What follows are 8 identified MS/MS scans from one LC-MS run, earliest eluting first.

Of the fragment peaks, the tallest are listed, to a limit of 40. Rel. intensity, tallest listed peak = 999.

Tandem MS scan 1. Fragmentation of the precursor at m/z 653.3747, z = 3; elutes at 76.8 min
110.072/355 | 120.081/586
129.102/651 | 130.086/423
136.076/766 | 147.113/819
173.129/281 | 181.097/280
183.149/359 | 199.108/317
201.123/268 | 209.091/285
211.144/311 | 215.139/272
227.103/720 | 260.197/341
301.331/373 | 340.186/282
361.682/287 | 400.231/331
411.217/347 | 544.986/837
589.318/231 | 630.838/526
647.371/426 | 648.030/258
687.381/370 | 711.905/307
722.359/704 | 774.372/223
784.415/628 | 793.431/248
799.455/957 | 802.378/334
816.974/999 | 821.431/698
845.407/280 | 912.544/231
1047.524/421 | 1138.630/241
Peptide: EPVPLQHGDRITIEILK
Certainty: 90%
Modifications: none; Mass error: +1.3 ppm; Protein match: Deubiquitinating protein VCPIP1 (Vcpip1, Q8CDG3); Protein positions: 835-851; Order taken from the database: E1-P2, P4-L5, Q6-I15
What each peak is:
110.072/355 = immonium H | 120.081/586 = unassigned
129.102/651 = y1-18 | 130.086/423 = y1-17
136.076/766 = unassigned | 147.113/819 = y1
173.129/281 = unassigned | 181.097/280 = unassigned
183.149/359 = unassigned | 199.108/317 = a2
201.123/268 = unassigned | 209.091/285 = b2-18
211.144/311 = unassigned | 215.139/272 = unassigned
227.103/720 = b2 | 260.197/341 = y2
301.331/373 = unassigned | 340.186/282 = unassigned
361.682/287 = unassigned | 400.231/331 = unassigned
411.217/347 = unassigned | 544.986/837 = y14^3
589.318/231 = unassigned | 630.838/526 = unassigned
647.371/426 = prec-18^3 | 648.030/258 = unassigned
687.381/370 = unassigned | 711.905/307 = y12^2
722.359/704 = unassigned | 774.372/223 = unassigned
784.415/628 = b14-18^2 | 793.431/248 = unassigned
799.455/957 = unassigned | 802.378/334 = unassigned
816.974/999 = y14^2 | 821.431/698 = unassigned
845.407/280 = unassigned | 912.544/231 = unassigned
1047.524/421 = unassigned | 1138.630/241 = unassigned
Another precursor seems to contribute: GHRIEEVPELPLVVEDK [z=3] - y5 589.32, b6 722.36, y7 799.46, b7 821.43, y8 912.54, b9 1047.52, y10 1138.63

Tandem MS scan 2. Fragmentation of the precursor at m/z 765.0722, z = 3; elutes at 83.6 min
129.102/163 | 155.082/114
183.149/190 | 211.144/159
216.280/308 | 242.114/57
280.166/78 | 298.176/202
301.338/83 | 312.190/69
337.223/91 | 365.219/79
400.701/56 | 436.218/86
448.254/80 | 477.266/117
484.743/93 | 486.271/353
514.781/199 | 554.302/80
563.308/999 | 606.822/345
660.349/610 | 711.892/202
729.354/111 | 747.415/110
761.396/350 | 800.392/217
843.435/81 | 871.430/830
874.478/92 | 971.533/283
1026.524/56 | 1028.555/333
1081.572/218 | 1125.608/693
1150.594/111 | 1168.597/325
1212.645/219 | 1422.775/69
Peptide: KDEWGLAAPISPGPLTPMREK
Certainty: 99%
Modifications: none; Mass error: +0.5 ppm; Protein match: Microtubule-associated protein 2 (Map2, P20357); Protein positions: 273-293; Order taken from the database: K1-L6, P17-K21
What each peak is:
129.102/163 = y1-18 | 155.082/114 = int PG
183.149/190 = int PI-28 | 211.144/159 = int PI
216.280/308 = unassigned | 242.114/57 = int SPG
280.166/78 = int PIS-18 | 298.176/202 = int PIS
301.338/83 = unassigned | 312.190/69 = int PLT
337.223/91 = unassigned | 365.219/79 = int PGPL
400.701/56 = b7^2 | 436.218/86 = b8^2
448.254/80 = unassigned | 477.266/117 = y8-18^2
484.743/93 = b9^2 | 486.271/353 = y8^2
514.781/199 = y9^2 | 554.302/80 = y10-18^2
563.308/999 = unassigned | 606.822/345 = y11^2
660.349/610 = y5 | 711.892/202 = y13^2
729.354/111 = b6 | 747.415/110 = y14^2
761.396/350 = y6 | 800.392/217 = b7
843.435/81 = a8 | 871.430/830 = b8
874.478/92 = y7 | 971.533/283 = y8
1026.524/56 = unassigned | 1028.555/333 = y9
1081.572/218 = b10 | 1125.608/693 = y10
1150.594/111 = b11-18 | 1168.597/325 = b11
1212.645/219 = y11 | 1422.775/69 = y13

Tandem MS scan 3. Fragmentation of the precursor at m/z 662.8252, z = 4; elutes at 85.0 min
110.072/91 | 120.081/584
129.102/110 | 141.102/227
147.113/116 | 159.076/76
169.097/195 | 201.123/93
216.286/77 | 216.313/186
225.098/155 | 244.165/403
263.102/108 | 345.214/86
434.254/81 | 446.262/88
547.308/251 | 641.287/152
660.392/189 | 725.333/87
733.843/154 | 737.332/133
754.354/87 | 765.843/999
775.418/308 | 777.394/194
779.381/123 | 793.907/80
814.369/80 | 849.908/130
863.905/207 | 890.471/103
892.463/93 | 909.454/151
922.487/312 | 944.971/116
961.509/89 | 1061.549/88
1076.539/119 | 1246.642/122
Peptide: M[+15.9949]ADLHAVPRGMYDGPVFDLTTTPK
Certainty: 95%
Also possible: MADLHAVPRGM[+15.9949]YDGPVFDLTTTPK, 5%
Modifications: oxidation on M1; Mass error: -2.2 ppm; Protein match: Dihydropyrimidinase-related protein 3 (Dpysl3, Q62188); Protein positions: 488-511; Order taken from the database: M1-V7, P8-D13
What each peak is (top candidate):
110.072/91 = immonium H | 120.081/584 = immonium F
129.102/110 = y1-18 | 141.102/227 = unassigned
147.113/116 = y1 | 159.076/76 = unassigned
169.097/195 = unassigned | 201.123/93 = unassigned
216.286/77 = unassigned | 216.313/186 = unassigned
225.098/155 = unassigned | 244.165/403 = y2
263.102/108 = int FD | 345.214/86 = y3
434.254/81 = unassigned | 446.262/88 = y4
547.308/251 = y5 | 641.287/152 = unassigned
660.392/189 = y6 | 725.333/87 = unassigned
733.843/154 = unassigned | 737.332/133 = b13^2
754.354/87 = b7 | 765.843/999 = b14^2
775.418/308 = y7 | 777.394/194 = unassigned
779.381/123 = unassigned | 793.907/80 = unassigned
814.369/80 = b15^2 | 849.908/130 = unassigned
863.905/207 = b16^2 | 890.471/103 = unassigned
892.463/93 = unassigned | 909.454/151 = unassigned
922.487/312 = y8 | 944.971/116 = unassigned
961.509/89 = unassigned | 1061.549/88 = unassigned
1076.539/119 = unassigned | 1246.642/122 = unassigned

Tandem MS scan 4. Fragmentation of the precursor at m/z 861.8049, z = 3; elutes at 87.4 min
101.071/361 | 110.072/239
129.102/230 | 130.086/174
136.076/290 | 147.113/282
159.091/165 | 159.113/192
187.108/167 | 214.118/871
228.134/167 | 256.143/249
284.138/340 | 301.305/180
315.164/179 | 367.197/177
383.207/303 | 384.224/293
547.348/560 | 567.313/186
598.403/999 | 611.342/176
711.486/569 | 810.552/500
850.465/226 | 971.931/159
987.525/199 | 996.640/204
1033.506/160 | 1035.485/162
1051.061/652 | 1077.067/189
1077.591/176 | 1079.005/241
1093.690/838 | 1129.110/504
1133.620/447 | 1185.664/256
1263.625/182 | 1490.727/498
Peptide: VNLGVGAYRTDESQPWVLPVVRK
Certainty: 99%
Modifications: none; Mass error: -1.6 ppm; Protein match: Aspartate aminotransferase, cytoplasmic (Got1, P05201); Protein positions: 34-56; Order taken from the database: V1-N2, G6-Q14, P19-R22
What each peak is:
101.071/361 = immonium Q | 110.072/239 = unassigned
129.102/230 = y1-18 | 130.086/174 = y1-17
136.076/290 = immonium Y | 147.113/282 = y1
159.091/165 = immonium W | 159.113/192 = unassigned
187.108/167 = unassigned | 214.118/871 = b2
228.134/167 = int NL | 256.143/249 = int PW-28
284.138/340 = int PW | 301.305/180 = unassigned
315.164/179 = unassigned | 367.197/177 = b4-17
383.207/303 = int PWV | 384.224/293 = b4
547.348/560 = y9^2 | 567.313/186 = unassigned
598.403/999 = y5 | 611.342/176 = unassigned
711.486/569 = y6 | 810.552/500 = y7
850.465/226 = unassigned | 971.931/159 = unassigned
987.525/199 = unassigned | 996.640/204 = y8
1033.506/160 = unassigned | 1035.485/162 = unassigned
1051.061/652 = y18^2 | 1077.067/189 = unassigned
1077.591/176 = unassigned | 1079.005/241 = unassigned
1093.690/838 = y9 | 1129.110/504 = y20^2
1133.620/447 = unassigned | 1185.664/256 = y21^2
1263.625/182 = unassigned | 1490.727/498 = b14

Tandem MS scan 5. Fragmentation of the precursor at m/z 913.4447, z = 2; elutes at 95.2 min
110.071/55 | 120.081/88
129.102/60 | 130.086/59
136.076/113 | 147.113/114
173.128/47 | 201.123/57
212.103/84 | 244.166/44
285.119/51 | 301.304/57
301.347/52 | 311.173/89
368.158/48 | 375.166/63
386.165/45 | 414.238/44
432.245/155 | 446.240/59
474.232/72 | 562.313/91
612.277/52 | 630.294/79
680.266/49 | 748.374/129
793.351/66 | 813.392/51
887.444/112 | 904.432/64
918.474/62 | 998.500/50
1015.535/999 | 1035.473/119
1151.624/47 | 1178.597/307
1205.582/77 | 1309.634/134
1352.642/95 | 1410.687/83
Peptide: YPNVFGIGDCTNLPTSK
Certainty: 90%
Modifications: none; Mass error: +1.8 ppm; Protein match: Sulfide:quinone oxidoreductase, mitochondrial (Sqor, Q9R112); Protein positions: 328-344; Order taken from the database: Y1-N3, G6-I7, G8-L13, P14-S16
What each peak is:
110.071/55 = unassigned | 120.081/88 = immonium F
129.102/60 = y1-18 | 130.086/59 = y1-17
136.076/113 = immonium Y | 147.113/114 = y1
173.128/47 = unassigned | 201.123/57 = unassigned
212.103/84 = unassigned | 244.166/44 = unassigned
285.119/51 = unassigned | 301.304/57 = unassigned
301.347/52 = unassigned | 311.173/89 = int PNV
368.158/48 = unassigned | 375.166/63 = b3
386.165/45 = unassigned | 414.238/44 = y4-18
432.245/155 = y4 | 446.240/59 = a4
474.232/72 = b4 | 562.313/91 = unassigned
612.277/52 = unassigned | 630.294/79 = unassigned
680.266/49 = unassigned | 748.374/129 = unassigned
793.351/66 = unassigned | 813.392/51 = unassigned
887.444/112 = unassigned | 904.432/64 = prec-18^2
918.474/62 = unassigned | 998.500/50 = unassigned
1015.535/999 = unassigned | 1035.473/119 = y10
1151.624/47 = unassigned | 1178.597/307 = unassigned
1205.582/77 = y12 | 1309.634/134 = unassigned
1352.642/95 = y13 | 1410.687/83 = unassigned

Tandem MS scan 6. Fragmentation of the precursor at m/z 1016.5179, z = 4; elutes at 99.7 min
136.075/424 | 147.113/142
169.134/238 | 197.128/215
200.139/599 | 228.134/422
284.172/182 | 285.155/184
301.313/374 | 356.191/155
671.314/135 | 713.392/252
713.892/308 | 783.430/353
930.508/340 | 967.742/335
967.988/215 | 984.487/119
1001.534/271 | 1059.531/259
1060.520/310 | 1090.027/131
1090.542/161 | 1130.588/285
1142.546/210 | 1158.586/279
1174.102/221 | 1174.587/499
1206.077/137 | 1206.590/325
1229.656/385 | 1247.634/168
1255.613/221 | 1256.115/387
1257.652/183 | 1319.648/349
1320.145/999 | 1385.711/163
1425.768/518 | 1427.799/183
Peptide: NLGAYIIDSDHLGHRAYAPGGPAYQPVVEAFGTDILHK
Certainty: 90%
Modifications: none; Mass error: +0.9 ppm; Protein match: Bifunctional coenzyme A synthase (Coasy, Q9DBL7); Protein positions: 379-416; Order taken from the database: N1-L2, Y5-A18, P19-G21, P22-A23, P26-V27, G32-L36
What each peak is:
136.075/424 = immonium Y | 147.113/142 = y1
169.134/238 = int PV-28 | 197.128/215 = int PV
200.139/599 = a2 | 228.134/422 = b2
284.172/182 = y2 | 285.155/184 = b3
301.313/374 = unassigned | 356.191/155 = b4
671.314/135 = unassigned | 713.392/252 = y13^2
713.892/308 = y13^2+i | 783.430/353 = y7
930.508/340 = y8 | 967.742/335 = unassigned
967.988/215 = unassigned | 984.487/119 = b18^2
1001.534/271 = y9 | 1059.531/259 = unassigned
1060.520/310 = unassigned | 1090.027/131 = b21^2
1090.542/161 = unassigned | 1130.588/285 = y10
1142.546/210 = unassigned | 1158.586/279 = unassigned
1174.102/221 = b23^2 | 1174.587/499 = unassigned
1206.077/137 = unassigned | 1206.590/325 = unassigned
1229.656/385 = y11 | 1247.634/168 = unassigned
1255.613/221 = b24^2 | 1256.115/387 = b24^2+i
1257.652/183 = unassigned | 1319.648/349 = b25^2
1320.145/999 = b25^2+i | 1385.711/163 = unassigned
1425.768/518 = y13 | 1427.799/183 = unassigned

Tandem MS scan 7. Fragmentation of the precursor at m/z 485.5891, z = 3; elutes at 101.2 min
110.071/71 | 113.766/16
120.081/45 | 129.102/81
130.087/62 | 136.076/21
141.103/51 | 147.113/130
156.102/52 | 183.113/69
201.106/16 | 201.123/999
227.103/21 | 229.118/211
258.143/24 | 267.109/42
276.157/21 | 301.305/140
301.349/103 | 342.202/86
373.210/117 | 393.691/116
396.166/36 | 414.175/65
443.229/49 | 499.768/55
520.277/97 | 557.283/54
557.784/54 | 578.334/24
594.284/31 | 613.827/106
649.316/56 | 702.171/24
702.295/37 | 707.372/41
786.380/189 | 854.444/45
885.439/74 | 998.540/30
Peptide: DILDLVHEFPEK
Certainty: 99%
Modifications: none; Mass error: +0.1 ppm; Protein match: Oxidoreductase NAD-binding domain-containing protein 1 (Oxnad1, Q8VE38); Protein positions: 226-237; Order taken from the database: D1-I2
What each peak is:
110.071/71 = immonium H | 113.766/16 = unassigned
120.081/45 = immonium F | 129.102/81 = y1-18
130.087/62 = y1-17 | 136.076/21 = unassigned
141.103/51 = unassigned | 147.113/130 = y1
156.102/52 = unassigned | 183.113/69 = unassigned
201.106/16 = unassigned | 201.123/999 = a2
227.103/21 = int PE | 229.118/211 = b2
258.143/24 = y2-18 | 267.109/42 = int HE
276.157/21 = y2 | 301.305/140 = unassigned
301.349/103 = unassigned | 342.202/86 = b3
373.210/117 = y3 | 393.691/116 = y6^2
396.166/36 = int HEF-18 | 414.175/65 = int HEF
443.229/49 = y7^2 | 499.768/55 = y8^2
520.277/97 = y4 | 557.283/54 = y9^2
557.784/54 = y9^2+i | 578.334/24 = unassigned
594.284/31 = unassigned | 613.827/106 = y10^2
649.316/56 = y5 | 702.171/24 = unassigned
702.295/37 = unassigned | 707.372/41 = unassigned
786.380/189 = y6 | 854.444/45 = unassigned
885.439/74 = y7 | 998.540/30 = y8

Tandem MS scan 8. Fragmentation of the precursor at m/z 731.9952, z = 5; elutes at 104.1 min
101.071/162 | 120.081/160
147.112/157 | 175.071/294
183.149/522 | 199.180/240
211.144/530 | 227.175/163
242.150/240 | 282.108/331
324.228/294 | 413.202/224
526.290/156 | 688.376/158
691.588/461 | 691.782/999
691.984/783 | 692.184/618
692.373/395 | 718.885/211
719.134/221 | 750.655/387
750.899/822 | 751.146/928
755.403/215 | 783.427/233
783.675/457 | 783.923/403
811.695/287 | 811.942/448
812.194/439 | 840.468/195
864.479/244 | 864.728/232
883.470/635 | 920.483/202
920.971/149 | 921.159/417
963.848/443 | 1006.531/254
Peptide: DSPLLLQQISAMRLHISQLQHENSILRGAQMK
Certainty: 90%
Modifications: none; Mass error: -1.5 ppm; Protein match: Dynactin subunit 1 (Dctn1, O08788); Protein positions: 1089-1120; Order taken from the database: D1-S2, P3-L4, S10-L14, H15-I16, S17-Q20, H21-M31
What each peak is:
101.071/162 = immonium Q | 120.081/160 = unassigned
147.112/157 = y1 | 175.071/294 = a2
183.149/522 = unassigned | 199.180/240 = unassigned
211.144/530 = unassigned | 227.175/163 = unassigned
242.150/240 = unassigned | 282.108/331 = b3-18
324.228/294 = int PLL | 413.202/224 = b4
526.290/156 = b5 | 688.376/158 = unassigned
691.588/461 = y30^5 | 691.782/999 = y30^5+i
691.984/783 = y30^5+2i | 692.184/618 = y30^5+3i
692.373/395 = y12^2 | 718.885/211 = b13-17^2
719.134/221 = unassigned | 750.655/387 = unassigned
750.899/822 = unassigned | 751.146/928 = unassigned
755.403/215 = unassigned | 783.427/233 = unassigned
783.675/457 = unassigned | 783.923/403 = b14^2
811.695/287 = unassigned | 811.942/448 = unassigned
812.194/439 = unassigned | 840.468/195 = unassigned
864.479/244 = unassigned | 864.728/232 = unassigned
883.470/635 = y23^3 | 920.483/202 = y16^2
920.971/149 = unassigned | 921.159/417 = y24^3
963.848/443 = y25^3 | 1006.531/254 = y26^3

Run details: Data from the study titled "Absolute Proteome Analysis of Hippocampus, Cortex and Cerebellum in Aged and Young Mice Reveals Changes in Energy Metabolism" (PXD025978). Origin (species): Mus musculus. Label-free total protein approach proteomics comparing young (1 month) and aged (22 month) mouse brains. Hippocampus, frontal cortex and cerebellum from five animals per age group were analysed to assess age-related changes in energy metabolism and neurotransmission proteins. Sample details: strain: C57BL/10J; extract: SDS lysate, MED FASP LysC and trypsin digest. Peptides were produced with trypsin as the protease. Spectra from Q Exactive HF, fragmentation method HCD.